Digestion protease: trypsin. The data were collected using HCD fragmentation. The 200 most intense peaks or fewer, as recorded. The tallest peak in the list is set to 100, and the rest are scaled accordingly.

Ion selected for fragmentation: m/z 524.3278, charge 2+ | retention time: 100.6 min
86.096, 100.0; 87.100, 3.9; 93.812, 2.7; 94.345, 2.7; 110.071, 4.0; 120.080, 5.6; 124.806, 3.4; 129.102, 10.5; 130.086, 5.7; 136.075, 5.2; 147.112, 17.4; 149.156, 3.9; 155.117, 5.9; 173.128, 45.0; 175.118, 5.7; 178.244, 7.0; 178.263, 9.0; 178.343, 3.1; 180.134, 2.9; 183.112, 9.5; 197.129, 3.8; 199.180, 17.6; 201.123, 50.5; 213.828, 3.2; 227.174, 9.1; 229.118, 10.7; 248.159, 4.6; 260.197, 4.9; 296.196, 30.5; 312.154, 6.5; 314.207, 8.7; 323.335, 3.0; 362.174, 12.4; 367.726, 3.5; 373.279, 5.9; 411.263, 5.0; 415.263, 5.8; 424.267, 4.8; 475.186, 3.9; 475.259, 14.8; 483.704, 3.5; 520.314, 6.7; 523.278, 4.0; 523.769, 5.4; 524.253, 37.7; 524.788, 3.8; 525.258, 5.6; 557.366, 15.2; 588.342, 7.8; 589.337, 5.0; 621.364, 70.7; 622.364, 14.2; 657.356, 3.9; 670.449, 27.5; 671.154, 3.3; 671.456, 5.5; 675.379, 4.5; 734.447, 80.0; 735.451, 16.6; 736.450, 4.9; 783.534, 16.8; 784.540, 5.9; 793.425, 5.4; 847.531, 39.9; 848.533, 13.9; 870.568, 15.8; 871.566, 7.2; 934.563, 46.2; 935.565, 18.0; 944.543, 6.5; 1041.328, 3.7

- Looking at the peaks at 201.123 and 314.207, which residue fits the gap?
  The interval measures 113.084 and matches leucine or isoleucine (L/I), residue mass 113.084.

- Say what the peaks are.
  immonium L/I = 86.096 | y6 = 734.447 | y5 = 621.364 | b2 = 201.123 | y8 = 934.563 | a2 = 173.128 | y7 = 847.531 | b3-H2O = 296.196 | y6-CH4SO = 670.449 | y8 13C = 935.565 | int. II-CO = 199.180 | y1 = 147.112 | y7-CH4SO = 783.534 | y6 13C = 735.451 | y8-CH4SO = 870.568 | y5-CH4SO = 557.366 | int. IITM[Oxidation] = 475.259 | y5 13C = 622.364 | y7 13C = 848.533 | int. ITM[Oxidation] = 362.174 | y1-H2O = 129.102 | b2-H2O = 183.112 | int. II = 227.174 | b3 = 314.207 | y8-CH4SO 13C = 871.566 | y4 = 520.314 | y3 = 373.279 | y7-CH4SO 13C = 784.540 | y7-H2O^2 = 415.263 | y1-NH3 = 130.086 | y6-CH4SO 13C = 671.456 | y2 = 260.197 | y6 13C2 = 736.450 | y7^2 = 424.267 | b6 = 675.379 | immonium L/I 13C = 87.100 | b6-H2O = 657.356 | y6^2 = 367.726

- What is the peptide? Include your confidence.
  LSIITM[Oxidation]LIK - 99%